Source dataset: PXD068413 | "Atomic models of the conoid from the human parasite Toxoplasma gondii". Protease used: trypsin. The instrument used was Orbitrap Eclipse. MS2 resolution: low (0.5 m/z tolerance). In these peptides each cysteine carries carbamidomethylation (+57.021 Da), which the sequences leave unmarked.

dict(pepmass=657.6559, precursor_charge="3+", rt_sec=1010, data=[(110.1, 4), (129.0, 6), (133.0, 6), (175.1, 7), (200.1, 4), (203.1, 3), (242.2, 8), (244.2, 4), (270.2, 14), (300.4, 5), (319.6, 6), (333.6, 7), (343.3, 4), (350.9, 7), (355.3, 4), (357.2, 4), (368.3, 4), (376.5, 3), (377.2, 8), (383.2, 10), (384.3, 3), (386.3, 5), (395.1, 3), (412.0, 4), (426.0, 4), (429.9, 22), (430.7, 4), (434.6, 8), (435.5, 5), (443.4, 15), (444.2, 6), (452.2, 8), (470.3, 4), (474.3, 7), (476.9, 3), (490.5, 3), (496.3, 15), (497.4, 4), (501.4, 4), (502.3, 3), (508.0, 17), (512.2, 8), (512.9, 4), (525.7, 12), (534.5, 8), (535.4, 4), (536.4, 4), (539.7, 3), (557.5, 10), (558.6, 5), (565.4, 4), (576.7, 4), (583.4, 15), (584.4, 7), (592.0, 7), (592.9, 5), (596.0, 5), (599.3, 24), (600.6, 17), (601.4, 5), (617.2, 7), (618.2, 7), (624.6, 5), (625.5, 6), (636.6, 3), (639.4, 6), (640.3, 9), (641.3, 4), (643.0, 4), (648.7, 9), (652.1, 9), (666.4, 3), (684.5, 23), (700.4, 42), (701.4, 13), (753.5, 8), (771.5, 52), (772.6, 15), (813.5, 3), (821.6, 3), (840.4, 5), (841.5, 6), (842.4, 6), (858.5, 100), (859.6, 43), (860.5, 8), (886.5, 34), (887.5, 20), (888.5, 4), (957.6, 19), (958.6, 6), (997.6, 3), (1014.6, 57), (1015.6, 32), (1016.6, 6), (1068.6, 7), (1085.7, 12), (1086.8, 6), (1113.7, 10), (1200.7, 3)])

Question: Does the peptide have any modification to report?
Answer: No, none.

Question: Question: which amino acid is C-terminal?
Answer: R = arginine.

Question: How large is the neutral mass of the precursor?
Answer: The value is 1969.946 Da, the product of (m/z − 1.00728) and 3.

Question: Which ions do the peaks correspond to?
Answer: 383.2 (y3 +HAR) | 599.3 (y5 +SE) | 700.4 (y6 +T) | 858.5 (y8 +SA) | 429.9 (y8^2) | 957.6 (y9 +V) | 1085.7 (y10 +Q) | 270.2 (b2 +RL) | 496.3 (b4 +PE) | 583.4 (b5 +S) | 684.5 (b6 +T) | 886.5 (b8 +SD) | 1014.6 (b9 +Q) | 508.0 (b9^2) | 1113.7 (b10 +V) | 557.5 (b10^2) | 841.5 (y8-17) | 534.5 (y10-18^2) | 565.4 (b5-18) | 666.4 (b6-18) | 753.5 (b7-18 or y7-18) | 771.5 (y7 or b7) | 652.1 (prec-18^3) | 384.3 (y3 isotope) | 497.4 (b4 isotope) | 584.4 (b5 isotope) | 701.4 (y6 isotope) | 859.6 (y8 isotope) | 887.5 (b8 isotope) | 958.6 (y9 isotope) | 1015.6 (b9 isotope) | 1086.8 (y10 isotope)

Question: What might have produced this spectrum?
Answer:
#1 RLPESTSDQVSATSEHAR: 99%

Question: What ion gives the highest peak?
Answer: Peak at m/z 858.5, assigned y8: the last 8 residues (SATSEHAR), charge 1+.

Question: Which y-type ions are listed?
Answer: y3, y5, y6, y8, y9 and y10.

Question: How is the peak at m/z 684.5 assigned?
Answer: The ion b6 gives the peak at m/z 684.5; it corresponds to the first 6 residues (RLPEST), charge 1+.